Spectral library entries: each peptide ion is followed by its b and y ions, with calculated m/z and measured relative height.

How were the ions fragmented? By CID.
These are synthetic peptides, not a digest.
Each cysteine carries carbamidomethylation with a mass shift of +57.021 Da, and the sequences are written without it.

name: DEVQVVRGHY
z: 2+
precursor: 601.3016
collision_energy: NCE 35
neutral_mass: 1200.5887
mz_array: [182.081, 245.077, 316.169, 319.140, 344.145, 365.703, 376.162, 413.725, 429.733, 442.235, 472.204, 479.267, 510.765, 532.263, 543.788, 571.272, 631.331, 670.341, 730.399, 826.442, 858.458, 883.463, 957.526, 1020.522]
intensity_array: [2, 45, 6, 6, 27, 1, 19, 1, 16, 2, 17, 72, 100, 39, 41, 26, 70, 5, 55, 34, 52, 17, 8, 6]
ann: ["y1", "b2", "y5++", "y2", "b3", "y6++", "y3", "b7++", "y7++", "b8++", "b4", "y8++", "b9++", "y4", "y9++", "b5", "y5", "b6", "y6", "b7", "y7", "b8", "y8", "b9"]

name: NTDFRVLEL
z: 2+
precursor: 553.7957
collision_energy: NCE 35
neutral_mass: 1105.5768
mz_array: [216.098, 261.145, 315.203, 331.125, 367.185, 374.229, 423.727, 446.250, 473.297, 478.193, 488.248, 496.774, 629.398, 634.294, 733.363, 776.466, 846.447, 891.493, 975.489, 992.541]
intensity_array: [12, 14, 1, 4, 1, 7, 7, 3, 9, 6, 100, 15, 6, 12, 11, 12, 57, 36, 22, 1]
ann: ["b2", "y2", "y5++", "b3", "b6++", "y3", "b7++", "y7++", "y4", "b4", "b8++", "y8++", "y5", "b5", "b6", "y6", "b7", "y7", "b8", "y8"]

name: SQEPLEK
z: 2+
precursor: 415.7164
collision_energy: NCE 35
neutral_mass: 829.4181
mz_array: [147.113, 216.098, 276.155, 308.171, 345.140, 372.200, 389.239, 442.193, 486.292, 555.277, 615.335, 684.320, 743.393]
intensity_array: [4, 42, 7, 1, 18, 6, 4, 1, 31, 2, 100, 7, 1]
ann: ["y1", "b2", "y2", "y5++", "b3", "y6++", "y3", "b4", "y4", "b5", "y5", "b6", "y6"]

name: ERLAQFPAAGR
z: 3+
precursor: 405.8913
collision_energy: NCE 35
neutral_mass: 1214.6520
mz_array: [116.574, 143.579, 152.092, 175.119, 187.611, 200.121, 232.140, 236.137, 286.151, 299.669, 303.178, 309.672, 373.203, 373.701, 374.215, 399.235, 409.219, 421.730, 457.248, 465.761, 470.272, 471.267, 492.767, 521.277, 598.331, 618.336, 745.399, 746.394, 842.452, 913.489]
intensity_array: [1, 1, 1, 1, 1, 1, 3, 99, 1, 11, 9, 17, 93, 93, 21, 2, 1, 12, 6, 1, 4, 100, 3, 1, 16, 7, 33, 14, 1, 1]
ann: ["y2++", "b2++", "y3++", "y1", "y4++", "b3++", "y2", "y5++", "b2", "b5++", "y3", "y6++", "b6++", "y7++", "y4", "b3", "y8++", "b7++", "b8++", "y9++", "b4", "y5", "b9++", "b10++", "b5", "y6", "b6", "y7", "b7", "b8"]

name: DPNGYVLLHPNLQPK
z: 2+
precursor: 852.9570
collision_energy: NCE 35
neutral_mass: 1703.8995
mz_array: [244.166, 327.130, 372.224, 384.151, 417.235, 473.777, 485.308, 505.259, 530.319, 547.215, 579.853, 599.351, 646.283, 661.385, 667.349, 689.896, 696.404, 731.378, 746.917, 759.367, 779.904, 795.444, 833.463, 872.451, 946.547, 1009.510, 1059.631, 1106.563, 1158.699, 1220.606, 1321.763, 1333.690, 1378.784, 1461.749, 1492.827, 1558.801]
intensity_array: [1, 1, 4, 2, 1, 1, 2, 3, 2, 4, 1, 3, 7, 2, 1, 7, 30, 3, 7, 9, 2, 100, 26, 10, 12, 20, 17, 1, 11, 1, 1, 3, 3, 11, 1, 1]
ann: ["y2", "b3", "y3", "b4", "y7++", "y8++", "y4", "b9++", "y9++", "b5", "y10++", "y5", "b6", "y11++", "b12++", "y12++", "y6", "b13++", "y13++", "b7", "b14++", "y14++", "y7", "b8", "y8", "b9", "y9", "b10", "y10", "b11", "y11", "b12", "y12", "b13", "y13", "b14"]

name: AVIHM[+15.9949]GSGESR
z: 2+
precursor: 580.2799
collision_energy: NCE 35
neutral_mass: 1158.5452
mz_array: [171.113, 175.119, 262.151, 268.127, 284.197, 370.156, 391.194, 421.256, 438.685, 448.215, 493.224, 495.227, 535.247, 544.761, 568.291, 592.269, 625.313, 712.345, 739.304, 769.366, 876.363, 898.409, 985.441, 989.447, 1088.515]
intensity_array: [2, 1, 39, 1, 3, 1, 2, 23, 93, 6, 1, 100, 7, 9, 26, 48, 3, 4, 56, 2, 39, 40, 3, 10, 1]
ann: ["b2", "y1", "y2", "y5++", "b3", "y7++", "y3", "b4", "y8++", "y4", "b10++", "y9++", "y5", "y10++", "b5", "y6", "b6", "b7", "y7", "b8", "y8", "b9", "b10", "y9", "y10"]

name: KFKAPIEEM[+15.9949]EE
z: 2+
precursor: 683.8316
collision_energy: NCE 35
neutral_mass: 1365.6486
mz_array: [276.171, 277.103, 343.223, 404.266, 424.138, 472.266, 475.303, 545.784, 546.250, 553.181, 572.355, 610.305, 619.784, 685.440, 795.308, 814.482, 892.360, 943.525, 963.398, 1090.560, 1091.493, 1219.603, 1238.561]
intensity_array: [21, 16, 1, 25, 18, 7, 35, 16, 7, 11, 3, 85, 18, 1, 3, 46, 100, 35, 61, 32, 42, 4, 36]
ann: ["b2", "y2", "b6++", "b3", "y3", "b8++", "b4", "b9++", "y9++", "y4", "b5", "b10++", "y10++", "b6", "y6", "b7", "y7", "b8", "y8", "b9", "y9", "b10", "y10"]

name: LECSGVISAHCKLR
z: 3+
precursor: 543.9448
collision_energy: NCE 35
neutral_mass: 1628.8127
mz_array: [175.119, 208.653, 243.134, 288.203, 288.668, 357.197, 392.716, 403.165, 416.298, 436.232, 490.197, 492.774, 547.218, 570.819, 576.329, 607.768, 614.335, 646.286, 694.350, 713.388, 728.358, 758.872, 759.371, 784.425, 846.403, 871.457, 917.440, 984.541, 1054.499, 1083.609, 1140.631, 1214.529, 1227.663]
intensity_array: [1, 1, 15, 1, 1, 1, 1, 5, 1, 5, 1, 5, 1, 8, 1, 1, 19, 1, 100, 1, 1, 24, 24, 1, 1, 1, 1, 1, 1, 1, 1, 1, 1]
ann: ["y1", "y3++", "b2", "y2", "y4++", "y5++", "y6++", "b3", "y3", "y7++", "b4", "y8++", "b5", "y10++", "y4", "b11++", "y11++", "b6", "y12++", "y5", "b13++", "y13++", "b7", "y6", "b8", "y7", "b9", "y8", "b10", "y9", "y10", "b11", "y11"]

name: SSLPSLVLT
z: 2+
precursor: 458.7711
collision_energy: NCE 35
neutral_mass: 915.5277
mz_array: [175.071, 233.150, 288.155, 332.218, 385.208, 445.302, 472.240, 532.334, 585.324, 629.387, 684.393, 742.471, 797.477, 829.503]
intensity_array: [4, 29, 14, 59, 9, 5, 3, 7, 100, 36, 47, 5, 58, 1]
ann: ["b2", "y2", "b3", "y3", "b4", "y4", "b5", "y5", "b6", "y6", "b7", "y7", "b8", "y8"]

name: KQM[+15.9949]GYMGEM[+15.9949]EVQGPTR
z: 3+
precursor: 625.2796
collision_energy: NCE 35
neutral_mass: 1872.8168
mz_array: [175.119, 187.113, 215.624, 231.112, 257.161, 276.167, 279.653, 312.644, 329.188, 373.219, 378.164, 393.709, 404.196, 406.675, 430.241, 461.218, 467.227, 471.196, 531.748, 544.714, 558.299, 560.259, 609.235, 625.779, 657.368, 658.770, 722.799, 735.821, 751.310, 755.321, 786.410, 799.836, 809.339, 812.343, 850.360, 933.446, 941.386, 1062.488, 1088.421, 1119.510, 1217.464, 1250.550, 1316.532]
intensity_array: [1, 2, 2, 1, 3, 5, 5, 4, 5, 15, 2, 4, 4, 4, 67, 4, 17, 6, 15, 30, 77, 27, 50, 1, 25, 79, 100, 11, 27, 15, 23, 10, 8, 12, 14, 4, 11, 2, 3, 2, 4, 1, 7]
ann: ["y1", "y3++", "y4++", "b4++", "b2", "y2", "y5++", "b5++", "y6++", "y3", "b6++", "y7++", "b3", "b7++", "y4", "b4", "y8++", "b8++", "y9++", "b9++", "y5", "y10++", "b10++", "y11++", "y6", "b11++", "b12++", "y13++", "b13++", "b6", "y7", "b14++", "y14++", "b7", "b15++", "y8", "b8", "y9", "b9", "y10", "b10", "y11", "b11"]

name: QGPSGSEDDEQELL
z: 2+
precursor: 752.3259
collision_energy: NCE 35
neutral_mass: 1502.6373
mz_array: [245.186, 283.140, 370.172, 374.229, 427.194, 502.287, 514.226, 631.330, 643.268, 758.295, 861.384, 873.322, 990.426, 1002.365, 1077.458, 1130.423, 1134.480, 1221.512, 1259.466, 1318.564, 1372.550]
intensity_array: [15, 1, 2, 3, 1, 8, 4, 7, 13, 2, 5, 6, 4, 16, 3, 14, 3, 1, 100, 1, 4]
ann: ["y2", "b3", "b4", "y3", "b5", "y4", "b6", "y5", "b7", "b8", "y7", "b9", "y8", "b10", "y9", "b11", "y10", "y11", "b12", "y12", "b13"]

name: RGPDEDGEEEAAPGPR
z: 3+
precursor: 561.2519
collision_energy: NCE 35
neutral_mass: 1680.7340
mz_array: [175.119, 213.608, 213.627, 214.130, 249.145, 272.172, 278.130, 284.664, 311.183, 329.193, 335.643, 349.185, 364.154, 413.706, 426.210, 426.246, 428.675, 478.228, 493.197, 497.283, 506.738, 555.252, 568.320, 593.236, 628.755, 628.773, 670.279, 677.281, 686.287, 697.363, 705.792, 727.301, 754.318, 763.324, 826.405, 856.343, 955.448, 985.386, 1012.469, 1114.428, 1185.465, 1256.503, 1256.539]
intensity_array: [1, 11, 11, 1, 1, 1, 1, 1, 1, 4, 1, 1, 1, 4, 91, 91, 6, 1, 10, 27, 1, 2, 12, 60, 100, 100, 1, 4, 1, 6, 1, 1, 2, 1, 3, 7, 1, 2, 1, 1, 1, 5, 5]
ann: ["y1", "b4++", "y4++", "b2", "y5++", "y2", "b5++", "y6++", "b3", "y3", "b6++", "y7++", "b7++", "y8++", "b4", "y4", "b8++", "y9++", "b9++", "y5", "y10++", "b5", "y6", "b11++", "b12++", "y12++", "b6", "b13++", "y13++", "y7", "b14++", "b7", "b15++", "y15++", "y8", "b8", "y9", "b9", "y10", "b10", "b11", "b12", "y12"]

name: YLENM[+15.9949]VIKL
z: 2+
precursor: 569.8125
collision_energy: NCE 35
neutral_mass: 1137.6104
mz_array: [260.197, 277.155, 310.196, 367.217, 373.281, 406.197, 431.739, 472.349, 488.281, 504.265, 520.240, 619.385, 667.276, 733.428, 766.344, 862.470, 879.428, 975.554, 1007.523]
intensity_array: [56, 21, 1, 1, 10, 7, 2, 8, 4, 18, 3, 3, 7, 21, 13, 100, 100, 4, 9]
ann: ["y2", "b2", "y5++", "y6++", "y3", "b3", "y7++", "y4", "y8++", "b8++", "b4", "y5", "b5", "y6", "b6", "y7", "b7", "y8", "b8"]

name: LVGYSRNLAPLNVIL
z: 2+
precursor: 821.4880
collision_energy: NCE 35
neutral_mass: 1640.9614
mz_array: [245.186, 270.181, 344.254, 433.245, 458.297, 487.775, 520.277, 571.381, 592.843, 605.369, 649.864, 668.434, 676.378, 686.901, 699.399, 715.412, 739.471, 755.941, 764.946, 790.421, 852.555, 903.505, 966.598, 974.542, 1071.595, 1122.699, 1184.679, 1209.731, 1298.722, 1372.795, 1397.790, 1429.816, 1510.874]
intensity_array: [1, 1, 1, 1, 1, 1, 2, 1, 1, 1, 17, 49, 3, 1, 100, 2, 9, 51, 1, 1, 1, 11, 1, 77, 1, 1, 4, 1, 3, 1, 3, 1, 1]
ann: ["y2", "b3", "y3", "b4", "y4", "b9++", "b5", "y5", "b11++", "y11++", "b12++", "y6", "b6", "y12++", "b13++", "y13++", "y7", "b14++", "y14++", "b7", "y8", "b8", "y9", "b9", "b10", "y10", "b11", "y11", "b12", "y12", "b13", "y13", "b14"]